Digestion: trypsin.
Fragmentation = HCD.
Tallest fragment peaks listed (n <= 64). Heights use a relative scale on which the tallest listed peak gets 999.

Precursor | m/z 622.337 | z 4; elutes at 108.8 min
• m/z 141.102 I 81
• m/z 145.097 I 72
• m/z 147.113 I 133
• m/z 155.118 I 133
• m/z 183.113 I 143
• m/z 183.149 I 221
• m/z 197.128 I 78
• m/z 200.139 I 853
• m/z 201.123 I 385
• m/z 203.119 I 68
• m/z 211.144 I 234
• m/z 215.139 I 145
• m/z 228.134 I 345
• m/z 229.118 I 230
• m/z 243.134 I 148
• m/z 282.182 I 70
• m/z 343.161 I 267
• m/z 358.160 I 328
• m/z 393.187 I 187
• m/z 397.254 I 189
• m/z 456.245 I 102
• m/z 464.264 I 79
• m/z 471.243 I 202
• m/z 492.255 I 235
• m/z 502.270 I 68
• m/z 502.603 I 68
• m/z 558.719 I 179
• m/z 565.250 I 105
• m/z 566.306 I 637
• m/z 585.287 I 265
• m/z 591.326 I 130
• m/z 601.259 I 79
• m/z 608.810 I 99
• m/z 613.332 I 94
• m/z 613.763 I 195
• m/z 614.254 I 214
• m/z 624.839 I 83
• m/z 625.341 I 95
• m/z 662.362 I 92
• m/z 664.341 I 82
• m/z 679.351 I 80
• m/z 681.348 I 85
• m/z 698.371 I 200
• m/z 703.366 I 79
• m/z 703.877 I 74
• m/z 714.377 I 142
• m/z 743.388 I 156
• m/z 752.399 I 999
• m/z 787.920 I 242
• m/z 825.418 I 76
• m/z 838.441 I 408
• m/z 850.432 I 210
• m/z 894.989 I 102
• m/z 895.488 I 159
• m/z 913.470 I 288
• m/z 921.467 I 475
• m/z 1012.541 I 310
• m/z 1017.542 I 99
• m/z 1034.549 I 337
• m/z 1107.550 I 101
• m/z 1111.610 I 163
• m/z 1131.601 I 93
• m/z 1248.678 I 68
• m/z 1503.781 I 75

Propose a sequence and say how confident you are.
#1 NIDIELITAPGTHVVAQTTDHIK (99%)

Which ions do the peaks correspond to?
752.399 y14++, 200.139 a2, 838.441 y16++, 201.123 int. ID-CO, 228.134 b2, 358.160 int. DIE, 1012.541 y9, 913.470 y8, 343.161 b3, 585.287 b5, 787.920 y15++, 492.255 int. PGTHV, 229.118 int. ID, 471.243 int. IDIE, 698.371 b6, 397.254 y3, 393.187 int. PGTH, 1111.610 y10, 895.488 y17++ iso1, 743.388 y14-H2O++, 243.134 int. IE, 215.139 int. IT, 714.377 y6, 147.113 y1, 591.326 int. PGTHVV, 894.989 y17++, 456.245 b4, 625.341 y11++ iso1, 613.332 y5, 681.348 b6-NH3, 624.839 y11++, 197.128 int. IT-H2O, 1503.781 y14, 703.877 y13++, 1248.678 y11

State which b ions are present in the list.
b2, b3, b4, b5 and b6.

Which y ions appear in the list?
y1, y3, y5, y6, y8, y9, y10, y11, y13, y14, y15, y16 and y17.

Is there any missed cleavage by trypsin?
None.